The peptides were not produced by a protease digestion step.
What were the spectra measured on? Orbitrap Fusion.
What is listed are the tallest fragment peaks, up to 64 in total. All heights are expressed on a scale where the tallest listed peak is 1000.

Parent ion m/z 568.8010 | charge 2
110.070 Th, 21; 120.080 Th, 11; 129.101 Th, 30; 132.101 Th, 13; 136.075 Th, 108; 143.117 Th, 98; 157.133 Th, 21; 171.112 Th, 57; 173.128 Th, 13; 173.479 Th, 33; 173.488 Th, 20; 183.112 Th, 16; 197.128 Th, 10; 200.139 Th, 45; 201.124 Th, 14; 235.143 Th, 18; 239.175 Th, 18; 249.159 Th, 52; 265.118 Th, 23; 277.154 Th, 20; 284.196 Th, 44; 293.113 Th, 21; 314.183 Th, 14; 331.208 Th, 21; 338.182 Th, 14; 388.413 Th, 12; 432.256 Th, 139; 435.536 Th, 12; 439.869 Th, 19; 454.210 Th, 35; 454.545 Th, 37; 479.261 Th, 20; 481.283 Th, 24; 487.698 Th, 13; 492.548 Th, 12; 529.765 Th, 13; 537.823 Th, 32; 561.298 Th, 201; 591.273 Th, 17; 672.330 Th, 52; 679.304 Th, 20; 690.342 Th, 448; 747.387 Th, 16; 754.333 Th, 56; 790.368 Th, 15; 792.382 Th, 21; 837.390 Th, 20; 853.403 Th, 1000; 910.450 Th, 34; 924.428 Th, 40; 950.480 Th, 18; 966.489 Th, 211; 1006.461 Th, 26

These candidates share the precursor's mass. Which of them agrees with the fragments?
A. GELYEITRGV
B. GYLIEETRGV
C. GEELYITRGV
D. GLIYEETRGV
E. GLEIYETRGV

Pick D, GLIYEETRGV. Looking at matched b and y ions, we get 2 for A, 4 for B, 2 for C, 8 for D and 5 for E.

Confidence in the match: high
Assignments: 853.403 is y7; 690.342 is y6; 966.489 is y8; 561.298 is y5; 432.256 is y4; 136.075 is immonium Y; 143.117 is a2; 171.112 is b2; 672.330 is y6-H2O; 249.159 is internal-IY-CO; 284.196 is b3; 265.118 is internal-YE-CO; 331.208 is y3; 293.113 is internal-YE; 277.154 is internal-IY; 314.183 is y3-NH3